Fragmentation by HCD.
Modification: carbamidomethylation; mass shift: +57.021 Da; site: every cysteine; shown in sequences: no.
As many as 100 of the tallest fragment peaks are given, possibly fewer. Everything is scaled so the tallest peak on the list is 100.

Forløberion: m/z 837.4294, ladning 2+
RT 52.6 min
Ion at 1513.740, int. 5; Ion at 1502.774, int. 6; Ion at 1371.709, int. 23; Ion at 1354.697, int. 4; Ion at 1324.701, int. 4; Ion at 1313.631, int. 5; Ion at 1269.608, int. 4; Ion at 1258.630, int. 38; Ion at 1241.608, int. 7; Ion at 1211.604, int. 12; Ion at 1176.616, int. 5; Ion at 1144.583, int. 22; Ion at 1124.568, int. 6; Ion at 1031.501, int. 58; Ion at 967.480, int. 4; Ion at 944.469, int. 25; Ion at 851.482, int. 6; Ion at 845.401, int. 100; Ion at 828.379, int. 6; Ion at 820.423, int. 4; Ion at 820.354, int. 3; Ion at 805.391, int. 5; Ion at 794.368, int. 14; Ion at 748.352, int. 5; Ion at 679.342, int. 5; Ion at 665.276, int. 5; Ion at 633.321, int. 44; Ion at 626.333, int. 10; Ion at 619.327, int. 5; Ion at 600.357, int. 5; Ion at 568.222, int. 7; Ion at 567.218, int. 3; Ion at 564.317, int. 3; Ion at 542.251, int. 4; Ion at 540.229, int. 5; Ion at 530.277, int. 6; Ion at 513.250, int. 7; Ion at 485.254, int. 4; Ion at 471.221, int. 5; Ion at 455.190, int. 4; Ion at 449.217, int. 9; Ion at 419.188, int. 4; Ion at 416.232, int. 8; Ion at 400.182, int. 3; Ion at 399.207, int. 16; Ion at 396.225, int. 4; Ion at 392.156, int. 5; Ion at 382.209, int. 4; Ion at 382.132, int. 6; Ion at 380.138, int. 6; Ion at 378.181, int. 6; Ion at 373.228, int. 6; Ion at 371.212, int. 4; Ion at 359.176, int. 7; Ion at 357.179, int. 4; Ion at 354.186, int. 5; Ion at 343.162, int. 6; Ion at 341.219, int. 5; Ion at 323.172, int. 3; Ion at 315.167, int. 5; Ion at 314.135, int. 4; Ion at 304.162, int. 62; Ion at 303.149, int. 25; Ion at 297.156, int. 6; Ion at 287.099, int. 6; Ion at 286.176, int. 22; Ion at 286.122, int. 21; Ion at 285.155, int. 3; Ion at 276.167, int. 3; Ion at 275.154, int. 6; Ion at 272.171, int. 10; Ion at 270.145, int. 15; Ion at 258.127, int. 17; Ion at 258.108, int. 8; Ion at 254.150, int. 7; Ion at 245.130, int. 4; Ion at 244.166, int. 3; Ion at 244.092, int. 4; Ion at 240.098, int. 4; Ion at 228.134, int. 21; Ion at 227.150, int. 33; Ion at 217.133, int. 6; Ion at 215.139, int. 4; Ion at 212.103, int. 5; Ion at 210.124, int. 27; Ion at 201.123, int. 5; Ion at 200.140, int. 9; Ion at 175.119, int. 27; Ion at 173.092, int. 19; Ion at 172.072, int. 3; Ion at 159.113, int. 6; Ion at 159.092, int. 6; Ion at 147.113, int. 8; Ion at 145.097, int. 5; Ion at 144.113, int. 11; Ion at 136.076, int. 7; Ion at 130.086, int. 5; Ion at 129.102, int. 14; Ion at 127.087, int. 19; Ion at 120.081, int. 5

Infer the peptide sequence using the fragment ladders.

With a charge of 2+, the precursor at m/z 837.4294 amounts to 1672.844 Da as a neutral molecule.

The y ladder begins at 19.018 (water plus a proton) and is read from the C-terminus:
y1 175.119: +156.101 = R
y2 304.162: +129.043 = E
y3 419.188: +115.026 = D
y5 633.321: +214.133 = a gap that fits L/I + T (order open)
y6 748.352: +115.031 = D
y7 845.401: +97.049 = P
y8 944.469: +99.068 = V
y9 1031.501: +87.032 = S
y10 1144.583: +113.082 = L/I
y11 1258.630: +114.047 = N
y12 1371.709: +113.079 = L/I
Subtract the last y ion from the whole peptide (MH+): 302.14 = an unresolved gap

b series, read from the N-terminus, starting from a proton (1.007):
b? 303.149: +302.142 = an unresolved gap
b? 416.232: +113.083 = L/I
b? 530.277: +114.045 = N

That gives [gap 302.142]LNLSVPD[gap 214.133]DER; these steps do not settle the rest. Leu and Ile weigh the same, so both are written L.

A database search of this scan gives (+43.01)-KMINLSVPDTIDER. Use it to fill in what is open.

The gap of 302.142 is (+43.01)-KM, calculated 302.141.
The gap of 214.133 is TI, calculated 214.132.
Whole peptide: calculated 1672.845 Da, measured 1672.844.

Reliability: 99%
Annotation: 175.119 -> y(1), 304.162 -> y(2), 419.188 -> y(3), 633.321 -> y(5), 748.352 -> y(6), 845.401 -> y(7), 944.469 -> y(8), 1031.501 -> y(9), 1144.583 -> y(10), 1258.630 -> y(11), 1371.709 -> y(12), 303.149 -> b(2), 416.232 -> b(3), 530.277 -> b(4), 828.379 -> y(7)-NH3, 1241.608 -> y(11)-NH3, 1354.697 -> y(12)-NH3, 286.122 -> b(2)-NH3, 399.207 -> b(3)-NH3, 513.250 -> b(4)-NH3, 626.333 -> b(5)-NH3, 1124.568 -> b(10)-H2O, 144.113 -> a(1), 275.154 -> a(2), 200.140 -> internal IN-CO, 201.123 -> internal LS, 215.139 -> internal TI, 228.134 -> internal IN, 245.130 -> internal MI, 297.156 -> internal NLS-H2O, 314.135 -> internal PDT, 315.167 -> internal NLS, 341.219 -> internal INL, 359.176 -> internal MIN